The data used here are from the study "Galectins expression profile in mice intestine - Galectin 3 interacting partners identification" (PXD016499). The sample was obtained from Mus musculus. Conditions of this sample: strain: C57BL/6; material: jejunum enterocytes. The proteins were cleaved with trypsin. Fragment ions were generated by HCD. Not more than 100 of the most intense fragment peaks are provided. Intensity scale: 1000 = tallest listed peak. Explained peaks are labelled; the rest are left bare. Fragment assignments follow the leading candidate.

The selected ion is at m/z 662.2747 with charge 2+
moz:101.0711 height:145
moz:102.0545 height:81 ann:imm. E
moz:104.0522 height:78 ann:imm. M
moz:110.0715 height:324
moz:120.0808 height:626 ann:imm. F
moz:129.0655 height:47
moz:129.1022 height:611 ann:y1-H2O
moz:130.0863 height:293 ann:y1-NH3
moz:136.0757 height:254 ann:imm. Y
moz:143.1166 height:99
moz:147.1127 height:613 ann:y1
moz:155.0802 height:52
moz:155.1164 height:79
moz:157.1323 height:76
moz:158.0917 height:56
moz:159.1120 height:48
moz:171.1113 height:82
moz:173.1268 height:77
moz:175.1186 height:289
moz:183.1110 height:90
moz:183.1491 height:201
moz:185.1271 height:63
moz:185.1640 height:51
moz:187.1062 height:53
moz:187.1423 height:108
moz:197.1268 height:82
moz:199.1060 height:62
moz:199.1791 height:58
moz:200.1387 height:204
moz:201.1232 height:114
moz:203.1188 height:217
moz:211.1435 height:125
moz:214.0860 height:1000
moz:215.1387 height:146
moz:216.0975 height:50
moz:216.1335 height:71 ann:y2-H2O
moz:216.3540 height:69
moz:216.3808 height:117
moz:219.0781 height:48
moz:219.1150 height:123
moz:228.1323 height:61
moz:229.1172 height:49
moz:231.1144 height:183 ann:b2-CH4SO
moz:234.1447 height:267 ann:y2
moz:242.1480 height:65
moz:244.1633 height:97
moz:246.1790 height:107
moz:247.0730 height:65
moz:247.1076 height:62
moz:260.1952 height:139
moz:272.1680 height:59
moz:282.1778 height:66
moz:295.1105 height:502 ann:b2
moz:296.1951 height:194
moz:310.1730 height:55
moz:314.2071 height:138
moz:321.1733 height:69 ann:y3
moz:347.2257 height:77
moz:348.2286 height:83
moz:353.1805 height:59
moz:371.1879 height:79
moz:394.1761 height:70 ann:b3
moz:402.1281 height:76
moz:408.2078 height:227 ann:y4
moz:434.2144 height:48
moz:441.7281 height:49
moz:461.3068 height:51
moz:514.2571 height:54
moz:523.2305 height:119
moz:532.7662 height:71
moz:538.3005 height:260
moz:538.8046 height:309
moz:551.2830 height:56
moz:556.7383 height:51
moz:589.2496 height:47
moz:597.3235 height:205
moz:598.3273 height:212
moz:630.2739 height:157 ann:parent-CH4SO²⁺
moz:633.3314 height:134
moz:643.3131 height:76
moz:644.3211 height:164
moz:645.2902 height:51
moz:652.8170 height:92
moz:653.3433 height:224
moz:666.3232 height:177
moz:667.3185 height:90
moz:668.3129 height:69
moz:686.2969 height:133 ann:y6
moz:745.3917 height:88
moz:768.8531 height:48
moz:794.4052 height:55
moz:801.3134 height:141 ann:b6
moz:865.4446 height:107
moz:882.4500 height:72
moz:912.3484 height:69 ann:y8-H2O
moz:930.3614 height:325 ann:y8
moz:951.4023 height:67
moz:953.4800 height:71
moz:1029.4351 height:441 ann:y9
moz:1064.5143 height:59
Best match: FM(+15.99)VEDYDSSSK - 99%
Elemental formula: C56H82N12O23S; Calculated mass: 1322.5336 Da; Matched intensity: 37%; Bonds covered: 8 of 10; Taxon: Mus musculus; Measured neutral mass: 1322.535 Da; Order taken from the database: F1-M2, E4-D5